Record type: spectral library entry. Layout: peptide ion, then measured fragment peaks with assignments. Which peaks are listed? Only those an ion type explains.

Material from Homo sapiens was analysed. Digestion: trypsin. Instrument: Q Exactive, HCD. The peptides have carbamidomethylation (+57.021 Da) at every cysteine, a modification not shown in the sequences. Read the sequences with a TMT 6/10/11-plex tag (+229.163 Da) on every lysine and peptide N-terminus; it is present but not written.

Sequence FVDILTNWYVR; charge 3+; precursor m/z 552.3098
-----
120.08(4%) = imm(F)
136.08(4%) = imm(Y)
158.09(2%) = y(1)-NH3
159.09(13%) = imm(W)
175.12(12%) = y(1)
216.10(4%) = TN internal
230.17(13%) = intact tag
257.16(1%) = y(2)-NH3
273.13(5%) = NW-CO internal
274.19(4%) = y(2)
301.13(2%) = NW internal
349.24(5%) = a(1)
377.24(16%) = b(1)
402.18(2%) = TNW internal
420.22(2%) = y(3)-NH3
437.25(11%) = y(3)
476.31(8%) = b(2)
591.33(100%) = b(3)
623.33(10%) = y(4)
676.43(8%) = a(4)
704.42(20%) = b(4)
720.34(2%) = y(5)-NH3
737.38(12%) = y(5)
817.50(2%) = b(5)
838.42(19%) = y(6)
951.51(2%) = y(7)
-----
Match probability: 0.99